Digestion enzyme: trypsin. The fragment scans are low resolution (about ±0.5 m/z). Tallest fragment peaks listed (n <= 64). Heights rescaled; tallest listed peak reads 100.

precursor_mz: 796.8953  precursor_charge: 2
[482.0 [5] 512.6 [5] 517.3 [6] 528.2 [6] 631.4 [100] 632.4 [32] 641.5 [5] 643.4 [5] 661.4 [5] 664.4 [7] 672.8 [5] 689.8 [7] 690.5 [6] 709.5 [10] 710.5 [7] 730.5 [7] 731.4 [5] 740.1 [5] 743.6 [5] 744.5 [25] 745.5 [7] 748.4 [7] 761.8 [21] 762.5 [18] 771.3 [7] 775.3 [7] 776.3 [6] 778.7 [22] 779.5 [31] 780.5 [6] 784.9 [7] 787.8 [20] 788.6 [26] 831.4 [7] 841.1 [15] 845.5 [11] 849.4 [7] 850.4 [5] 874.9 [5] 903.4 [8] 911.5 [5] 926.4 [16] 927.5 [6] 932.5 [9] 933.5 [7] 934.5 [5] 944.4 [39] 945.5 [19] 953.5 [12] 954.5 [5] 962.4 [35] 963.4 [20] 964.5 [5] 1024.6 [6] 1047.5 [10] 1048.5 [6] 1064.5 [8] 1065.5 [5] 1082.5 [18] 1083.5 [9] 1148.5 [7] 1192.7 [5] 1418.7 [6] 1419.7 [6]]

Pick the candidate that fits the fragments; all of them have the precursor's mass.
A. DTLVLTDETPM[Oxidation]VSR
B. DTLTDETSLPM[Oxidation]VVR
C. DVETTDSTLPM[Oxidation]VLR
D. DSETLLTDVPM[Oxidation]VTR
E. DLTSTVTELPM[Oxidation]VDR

C. Matches (b and y ions) = 3 for A, 5 for B, 12 for C, 4 for D and 2 for E.

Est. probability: 99%
What each peak is: 631.4 [y5+], 744.5 [y6+], 845.5 [y7+], 932.5 [y8+], 1047.5 [y9+], 661.4 [b6+], 748.4 [b7+], 849.4 [b8+], 962.4 [b9+], 1418.7 [b13+], 517.3 [y4-NH3+], 528.2 [b5-H2O+], 643.4 [b6-H2O+], 831.4 [b8-H2O+], 944.4 [b9-H2O+], 787.8 [p-H2O++], 632.4 [y5+ isotope], 745.5 [y6+ isotope], 933.5 [y8+ isotope], 945.5 [b9-H2O+ isotope], 963.4 [b9+ isotope], 1048.5 [y9+ isotope], 1419.7 [b13+ isotope]